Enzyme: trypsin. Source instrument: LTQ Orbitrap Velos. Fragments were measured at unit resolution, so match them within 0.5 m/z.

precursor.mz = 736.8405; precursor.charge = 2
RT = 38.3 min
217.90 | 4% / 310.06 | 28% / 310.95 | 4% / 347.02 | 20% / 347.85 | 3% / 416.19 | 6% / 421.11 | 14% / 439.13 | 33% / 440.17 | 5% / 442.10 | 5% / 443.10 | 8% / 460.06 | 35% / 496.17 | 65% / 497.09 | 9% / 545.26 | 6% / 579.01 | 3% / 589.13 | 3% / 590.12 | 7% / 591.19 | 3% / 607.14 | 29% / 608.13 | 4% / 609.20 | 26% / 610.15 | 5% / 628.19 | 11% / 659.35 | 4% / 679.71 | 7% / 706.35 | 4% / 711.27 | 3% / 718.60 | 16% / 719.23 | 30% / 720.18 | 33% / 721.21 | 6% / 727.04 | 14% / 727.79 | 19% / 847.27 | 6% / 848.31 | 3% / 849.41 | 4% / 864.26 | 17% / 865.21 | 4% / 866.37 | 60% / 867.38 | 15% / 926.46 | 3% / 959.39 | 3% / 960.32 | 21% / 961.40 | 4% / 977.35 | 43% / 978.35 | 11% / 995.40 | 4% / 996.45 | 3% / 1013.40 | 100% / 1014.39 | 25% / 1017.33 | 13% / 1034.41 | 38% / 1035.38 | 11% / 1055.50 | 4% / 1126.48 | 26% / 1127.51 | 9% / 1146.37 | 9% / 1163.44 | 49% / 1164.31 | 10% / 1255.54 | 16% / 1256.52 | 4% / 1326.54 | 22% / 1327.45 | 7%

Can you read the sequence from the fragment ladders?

The neutral mass of the precursor (m/z 736.8405, 2+) is 1471.666 Da.

y series, read from the C-terminus, starting from water plus a proton (19.018):
y2 310.06: +291.04 = a gap that may be K/Q + Y (this step gives no order)
y3 439.13: +129.07 = E
y4 496.17: +57.04 = G
y5 609.20: +113.03 = L/I
y7 866.37: +257.17 = a gap that may be A + W, or E + K/Q, or R + T (this step gives no order)
y8 1013.40: +147.03 = F
y9 1126.48: +113.08 = L/I
y10 1255.54: +129.06 = E
The last y ion falls 217.13 short of MH+, which corresponds to a gap that may be C + N (this step gives no order)

b series, N-terminal residue first, counted from a proton (1.007):
b2 217.90: +216.89 = a gap that may be C + N (this step gives no order)
b3 347.02: +129.12 = E
b4 460.06: +113.04 = L/I
b5 607.14: +147.08 = F
b7 864.26: +257.12 = a gap that may be A + W, or E + K/Q, or R + T (this step gives no order)
b8 977.35: +113.09 = L/I
b9 1034.41: +57.06 = G
b10 1163.44: +129.03 = E
b11 1326.54: +163.10 = Y
End of the b ladder to MH+ - H2O: 128.12 = K/Q

Reading, N- to C-terminus: [216.89 Da]ELF[257.12 Da]LGEY(K/Q) (unresolved stretches are given as masses). Leu and Ile weigh the same, so both are written L.

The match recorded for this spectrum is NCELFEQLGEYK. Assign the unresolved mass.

NC accounts for the 216.89 gap (calc. 217.052).
EQ accounts for the 257.12 gap (calc. 257.101).
Peptide mass: 1471.665 Da (calculated).

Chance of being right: 99%
Fragment annotation: 217.90 -> b(2), 310.06 -> y(2), 347.02 -> b(3), 421.11 -> y(3)-H2O, 439.13 -> y(3), 440.17 -> y(3) M+1, 442.10 -> b(4)-H2O, 443.10 -> b(4)-NH3, 460.06 -> b(4), 496.17 -> y(4), 497.09 -> y(4) M+1, 589.13 -> b(5)-H2O, 590.12 -> b(5)-NH3, 607.14 -> b(5), 608.13 -> b(5) M+1, 609.20 -> y(5), 610.15 -> y(5) M+1, 628.19 -> y(10)++, 679.71 -> y(11)++, 719.23 -> b(6)-NH3, 727.79 -> p-H2O++, 847.27 -> b(7)-NH3, 849.41 -> y(7)-NH3, 864.26 -> b(7), 865.21 -> b(7) M+1, 866.37 -> y(7), 867.38 -> y(7) M+1, 959.39 -> b(8)-H2O, 960.32 -> b(8)-NH3, 961.40 -> b(8)-NH3 M+1, 977.35 -> b(8), 978.35 -> b(8) M+1, 995.40 -> y(8)-H2O, 1013.40 -> y(8), 1014.39 -> y(8) M+1, 1017.33 -> b(9)-NH3, 1034.41 -> b(9), 1035.38 -> b(9) M+1, 1126.48 -> y(9), 1127.51 -> y(9) M+1, 1146.37 -> b(10)-NH3, 1163.44 -> b(10), 1164.31 -> b(10) M+1, 1255.54 -> y(10), 1256.52 -> y(10) M+1, 1326.54 -> b(11), 1327.45 -> b(11) M+1